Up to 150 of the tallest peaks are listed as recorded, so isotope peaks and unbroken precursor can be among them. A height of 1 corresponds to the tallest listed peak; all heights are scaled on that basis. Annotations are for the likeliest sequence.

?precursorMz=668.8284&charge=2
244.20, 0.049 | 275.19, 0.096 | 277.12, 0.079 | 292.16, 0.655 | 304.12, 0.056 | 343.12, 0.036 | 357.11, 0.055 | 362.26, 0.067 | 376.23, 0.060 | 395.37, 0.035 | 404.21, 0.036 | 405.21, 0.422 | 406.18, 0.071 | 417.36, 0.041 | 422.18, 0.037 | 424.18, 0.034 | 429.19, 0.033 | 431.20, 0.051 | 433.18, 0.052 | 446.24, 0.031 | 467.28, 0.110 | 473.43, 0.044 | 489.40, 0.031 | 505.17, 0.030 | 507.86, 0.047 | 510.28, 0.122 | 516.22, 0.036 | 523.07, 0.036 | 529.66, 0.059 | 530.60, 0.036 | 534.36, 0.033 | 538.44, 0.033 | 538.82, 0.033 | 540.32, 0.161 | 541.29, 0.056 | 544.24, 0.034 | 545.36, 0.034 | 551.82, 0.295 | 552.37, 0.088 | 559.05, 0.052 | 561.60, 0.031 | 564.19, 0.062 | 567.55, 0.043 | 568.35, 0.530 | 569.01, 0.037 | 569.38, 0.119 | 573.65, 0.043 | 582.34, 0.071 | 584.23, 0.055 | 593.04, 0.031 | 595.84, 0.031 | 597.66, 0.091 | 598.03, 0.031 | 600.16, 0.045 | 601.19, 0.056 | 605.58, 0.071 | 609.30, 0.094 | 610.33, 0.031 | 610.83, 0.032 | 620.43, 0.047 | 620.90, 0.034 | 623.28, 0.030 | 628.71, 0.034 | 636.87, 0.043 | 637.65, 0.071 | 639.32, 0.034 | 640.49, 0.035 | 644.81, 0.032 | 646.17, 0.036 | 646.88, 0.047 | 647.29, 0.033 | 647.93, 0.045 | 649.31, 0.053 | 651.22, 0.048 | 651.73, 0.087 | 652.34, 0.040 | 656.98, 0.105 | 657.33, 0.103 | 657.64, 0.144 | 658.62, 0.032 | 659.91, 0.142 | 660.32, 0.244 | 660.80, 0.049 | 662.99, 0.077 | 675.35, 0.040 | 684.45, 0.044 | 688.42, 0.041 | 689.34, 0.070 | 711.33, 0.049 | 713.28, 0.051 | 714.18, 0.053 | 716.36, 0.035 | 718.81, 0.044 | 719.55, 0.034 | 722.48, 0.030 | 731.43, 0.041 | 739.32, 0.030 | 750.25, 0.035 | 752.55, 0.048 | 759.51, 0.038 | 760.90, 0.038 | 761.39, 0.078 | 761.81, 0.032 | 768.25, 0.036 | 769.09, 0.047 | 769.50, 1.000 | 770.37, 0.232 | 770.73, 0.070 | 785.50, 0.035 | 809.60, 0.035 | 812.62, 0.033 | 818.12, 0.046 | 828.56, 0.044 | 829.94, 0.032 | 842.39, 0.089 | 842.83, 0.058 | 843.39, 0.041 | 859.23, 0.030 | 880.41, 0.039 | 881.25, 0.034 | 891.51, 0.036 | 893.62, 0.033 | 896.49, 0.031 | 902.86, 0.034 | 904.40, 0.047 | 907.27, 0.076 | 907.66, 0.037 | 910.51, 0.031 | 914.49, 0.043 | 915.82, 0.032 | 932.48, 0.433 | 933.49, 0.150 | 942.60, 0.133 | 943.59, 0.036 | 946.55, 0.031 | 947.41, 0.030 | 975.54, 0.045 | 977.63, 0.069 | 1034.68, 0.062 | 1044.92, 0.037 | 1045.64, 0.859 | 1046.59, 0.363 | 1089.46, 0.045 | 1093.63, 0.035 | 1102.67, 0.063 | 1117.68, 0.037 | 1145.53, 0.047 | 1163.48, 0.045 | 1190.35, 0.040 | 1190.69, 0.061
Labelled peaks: 362.26: y(3) +NTK, 769.50: y(6) +PFY, 932.48: y(7) +Y, 1045.64: y(8) +L, 292.16: b(2) +YQ, 405.21: b(3) +L, 568.35: b(4) +Y, 975.54: b(7) +PFY, 1089.46: b(8) +N, 1190.69: b(9) +T, 914.49: y(7)-H2O, 275.19: b(2)-NH3, 540.32: a(4), 659.91: precursor-H2O(2+), 406.18: b(3)+i, 770.37: y(6)+i, 933.49: y(7)+i, 1046.59: y(8)+i
Leading candidate: YQLYPFYNTK
Certainty: near certain
Modifications: none | Monoisotopic mass: 1335.6499 Da | Cleavages seen: 6 of 9 | Protein match: Uncharacterized protein (AB1Y20_002556, A0AB34JC54) | Protein positions: 149-158 | Protein's organism: Prymnesium parvum

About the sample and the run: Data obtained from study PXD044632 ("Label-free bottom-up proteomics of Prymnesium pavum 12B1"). The sample under study is from Prymnesium parvum. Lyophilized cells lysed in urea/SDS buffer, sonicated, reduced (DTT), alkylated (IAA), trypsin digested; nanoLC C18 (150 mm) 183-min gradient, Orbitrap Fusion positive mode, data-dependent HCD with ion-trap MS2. Sample conditions: strain: 12B1; material: lyophilized cell pellet; extract: tryptic peptides (urea/SDS lysate). enzyme=trypsin. The spectra come from Orbitrap Fusion, and fragmentation was by CID. MS2 resolution: low (0.5 m/z tolerance).